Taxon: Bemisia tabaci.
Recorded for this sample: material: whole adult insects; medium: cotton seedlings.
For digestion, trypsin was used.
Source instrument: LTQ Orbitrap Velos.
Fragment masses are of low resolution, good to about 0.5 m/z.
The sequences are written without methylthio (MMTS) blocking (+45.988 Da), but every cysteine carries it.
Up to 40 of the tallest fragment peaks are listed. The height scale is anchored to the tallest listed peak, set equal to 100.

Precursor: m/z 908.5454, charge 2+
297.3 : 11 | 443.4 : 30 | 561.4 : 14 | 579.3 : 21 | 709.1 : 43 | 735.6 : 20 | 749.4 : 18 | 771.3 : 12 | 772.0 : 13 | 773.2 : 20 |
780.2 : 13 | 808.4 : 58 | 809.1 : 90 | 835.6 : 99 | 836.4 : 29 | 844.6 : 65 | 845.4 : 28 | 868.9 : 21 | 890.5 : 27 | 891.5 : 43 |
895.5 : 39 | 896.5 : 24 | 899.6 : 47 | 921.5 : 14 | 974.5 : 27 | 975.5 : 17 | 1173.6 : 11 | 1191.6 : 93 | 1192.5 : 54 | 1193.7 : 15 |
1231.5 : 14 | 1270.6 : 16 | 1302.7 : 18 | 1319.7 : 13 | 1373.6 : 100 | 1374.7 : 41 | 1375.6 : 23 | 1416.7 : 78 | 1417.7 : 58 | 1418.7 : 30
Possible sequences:
1. AEAKPKPAKPAAAAAPAKK 0.99
Modified residues: none
Calculated monoisotopic mass: 1815.0731 Da
Error: +1.8 ppm
Share of listed intensity explained: 62%
Bonds covered: 11 of 18
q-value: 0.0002
Protein match: Uncharacterized protein (BEMITA_LOCUS6289, A0A9P0ABS0)
Organism: Bemisia tabaci
Order not shown by the fragments: A1-E2, P7-K9, P10-A13, P16-A17
Assigned peaks: y4 at 443.4 | y15^2+ at 709.1 | b17^2+ at 771.3 | y16^2+ at 773.2 | y17^2+ at 808.4 | b18^2+ at 835.6 | y10 at 895.5 | y10 13C at 896.5 | parent-18^2+ at 899.6 | b9 at 921.5 | y13-18 at 1173.6 | y13 at 1191.6 | y13 13C at 1192.5 | b13 at 1231.5 | b14 at 1302.7 | y14 at 1319.7 | b15 at 1373.6 | b15 13C at 1374.7 | y15 at 1416.7 | y15 13C at 1417.7